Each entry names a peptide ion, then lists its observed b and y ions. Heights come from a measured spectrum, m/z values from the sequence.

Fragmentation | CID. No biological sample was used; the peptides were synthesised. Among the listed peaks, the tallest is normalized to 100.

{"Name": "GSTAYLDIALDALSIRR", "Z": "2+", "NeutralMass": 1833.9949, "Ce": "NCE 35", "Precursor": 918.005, "mz": [715.46, 564.35, 1127.69, 1120.55, 821.40, 1660.89, 892.44, 830.48, 708.32, 1005.53, 1014.61, 795.45, 621.86, 531.34, 845.98, 759.94, 1242.72, 889.49, 444.30, 593.29, 644.42, 480.21, 507.81, 943.57, 678.40, 472.29, 1355.80, 1191.59, 1304.67, 1518.86, 317.15, 1391.71, 331.22, 1589.90, 1504.79, 1690.95], "h": [100, 95, 14, 10, 10, 10, 8, 6, 5, 5, 4, 4, 4, 4, 4, 3, 3, 3, 3, 3, 2, 2, 2, 2, 2, 1, 1, 1, 1, 1, 1, 1, 1, 1, 1, 1], "assignment": ["y6", "y10²⁺", "y10", "b11", "b8", "b16", "b9", "y7", "b7", "b10", "y9", "y14²⁺", "y11²⁺", "y4", "y15²⁺", "y13²⁺", "y11", "y16²⁺", "y3", "b6", "y5", "b5", "y9²⁺", "y8", "y12²⁺", "y8²⁺", "y12", "b12", "b13", "y13", "b4", "b14", "y2", "y14", "b15", "y15"]}

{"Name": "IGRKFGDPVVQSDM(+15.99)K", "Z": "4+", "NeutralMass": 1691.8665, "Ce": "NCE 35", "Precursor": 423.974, "mz": [485.78, 399.90, 535.31, 496.21, 357.21, 624.27, 436.24, 312.64, 599.34, 324.19, 294.15, 362.17, 409.18, 387.72, 516.26, 248.61, 456.23, 228.16, 723.33, 467.25, 527.27, 508.26, 291.16, 460.23, 147.11, 602.38, 428.91, 700.37, 774.43, 171.11, 455.31, 201.46, 258.81, 659.40, 301.69, 205.09], "h": [100, 63, 63, 38, 17, 15, 15, 13, 9, 7, 6, 6, 5, 4, 3, 3, 2, 2, 2, 2, 2, 1, 1, 1, 1, 1, 1, 1, 1, 1, 1, 1, 1, 1, 1, 1], "assignment": ["b9²⁺", "b11³⁺", "b10²⁺", "y4", "b10³⁺", "y5", "b8²⁺", "y5²⁺", "b11²⁺", "b9³⁺", "y2", "y6²⁺", "y3", "b7²⁺", "b14³⁺", "y4²⁺", "y12³⁺", "b4²⁺", "y6", "b13³⁺", "y14³⁺", "y13³⁺", "b8³⁺", "y8²⁺", "y1", "b5", "b12³⁺", "b13²⁺", "b7", "b2", "b4", "b5³⁺", "b7³⁺", "b6", "b5²⁺", "y3²⁺"]}

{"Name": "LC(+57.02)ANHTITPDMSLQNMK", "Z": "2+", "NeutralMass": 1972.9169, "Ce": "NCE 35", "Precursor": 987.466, "mz": [1164.54, 1063.49, 851.41, 1378.67, 810.39, 1277.62, 911.44, 1123.52, 697.31, 596.26, 1515.73, 1582.74, 1254.56, 720.37, 914.41, 1454.68, 758.37, 930.92, 520.25, 1696.78, 966.44, 392.20, 815.39, 633.34, 1341.59, 848.89, 1700.81, 1827.82, 459.20, 1629.77, 791.87, 727.84, 689.84, 1008.49, 582.77, 562.26, 345.16, 671.30, 278.15, 532.25, 627.78, 456.22], "h": [100, 95, 50, 49, 44, 43, 39, 26, 19, 13, 11, 10, 10, 9, 9, 9, 6, 5, 5, 4, 4, 4, 4, 4, 4, 3, 2, 2, 1, 1, 1, 1, 1, 1, 1, 1, 1, 1, 1, 1, 1, 1], "assignment": ["y10", "y9", "y7", "y12", "b7", "y11", "b8", "b10", "b6", "b5", "y13", "b14", "b11", "y6", "b16²⁺", "b13", "y13²⁺", "y16²⁺", "y4", "b15", "y8", "y3", "y14²⁺", "y5", "b12", "b15²⁺", "y15", "b16", "b4", "y14", "b14²⁺", "b13²⁺", "y12²⁺", "b9", "y10²⁺", "b10²⁺", "b3", "b12²⁺", "y2", "y9²⁺", "b11²⁺", "b8²⁺"]}

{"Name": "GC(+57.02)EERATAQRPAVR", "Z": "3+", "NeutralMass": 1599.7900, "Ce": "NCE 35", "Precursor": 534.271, "mz": [442.28, 713.85, 580.27, 485.28, 664.31, 175.12, 449.76, 218.06, 399.24, 632.25, 692.38, 875.37, 476.14, 804.33, 703.28, 1003.43, 221.64, 598.38, 563.33, 347.10, 345.22, 438.19, 363.72, 299.69, 274.19, 628.79, 402.67, 797.47, 627.85, 772.39, 726.44, 173.12, 352.15, 316.63, 969.56, 1159.53, 1125.66, 898.52, 1327.62], "h": [100, 96, 49, 43, 40, 25, 21, 12, 12, 11, 11, 11, 9, 9, 7, 7, 6, 6, 5, 5, 5, 4, 4, 4, 3, 3, 2, 2, 2, 2, 2, 1, 1, 1, 1, 1, 1, 1, 1], "assignment": ["y4", "b13²⁺", "b10²⁺", "y9²⁺", "b12²⁺", "y1", "y8²⁺", "b2", "y7²⁺", "b5", "y12²⁺", "b8", "b4", "b7", "b6", "b9", "y4²⁺", "y5", "y10²⁺", "b3", "y3", "b8²⁺", "y6²⁺", "y5²⁺", "y2", "b11²⁺", "b7²⁺", "y7", "y11²⁺", "y13²⁺", "y6", "y3²⁺", "b6²⁺", "b5²⁺", "y9", "b10", "y10", "y8", "b12"]}

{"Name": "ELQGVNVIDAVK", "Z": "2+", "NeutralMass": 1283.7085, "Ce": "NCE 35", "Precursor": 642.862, "mz": [758.44, 914.53, 521.80, 545.33, 432.25, 1138.61, 527.28, 1042.59, 857.51, 371.19, 853.48, 740.39, 317.22, 246.18, 1039.54, 578.34, 968.50, 243.13, 428.21, 429.26, 379.72, 644.40, 457.77, 322.70, 1155.67], "h": [100, 49, 39, 20, 17, 11, 10, 9, 8, 5, 4, 3, 3, 2, 2, 2, 1, 1, 1, 1, 1, 1, 1, 1, 1], "assignment": ["y7", "y9", "y10²⁺", "y5", "y4", "b11", "b5", "y10", "y8", "b3", "b8", "b7", "y3", "y2", "b10", "y11²⁺", "b9", "b2", "b4", "y8²⁺", "y7²⁺", "y6", "y9²⁺", "y6²⁺", "y11"]}

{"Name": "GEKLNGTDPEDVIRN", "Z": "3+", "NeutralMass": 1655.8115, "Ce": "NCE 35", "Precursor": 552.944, "mz": [421.72, 762.89, 815.39, 402.25, 616.34, 628.29, 842.44, 408.20, 501.31, 479.24, 521.25, 289.16, 578.76, 700.36, 428.25, 735.88, 684.84, 615.29, 542.29, 745.38, 671.83, 456.72, 957.46, 529.76, 599.31, 187.07, 315.17, 350.68, 558.27, 251.16, 1041.48, 800.40, 1156.51, 300.16, 308.67, 373.20, 912.44, 1255.58, 158.09, 1115.53, 1229.58, 1058.51], "h": [100, 49, 36, 20, 16, 13, 11, 9, 9, 9, 6, 6, 6, 5, 5, 5, 4, 4, 4, 4, 3, 3, 2, 2, 1, 1, 1, 1, 1, 1, 1, 1, 1, 1, 1, 1, 1, 1, 1, 1, 1, 1], "assignment": ["y7²⁺", "b14²⁺", "b8", "y3", "y5", "b12²⁺", "y7", "b8²⁺", "y4", "y8²⁺", "b10²⁺", "y2", "b11²⁺", "b7", "b4", "y13²⁺", "b13²⁺", "y11²⁺", "b5", "y6", "y12²⁺", "b9²⁺", "y8", "y9²⁺", "b6", "b2", "b3", "b7²⁺", "y10²⁺", "y4²⁺", "b10", "y14²⁺", "b11", "b6²⁺", "y5²⁺", "y6²⁺", "b9", "b12", "b3²⁺", "y10", "y11", "y9"]}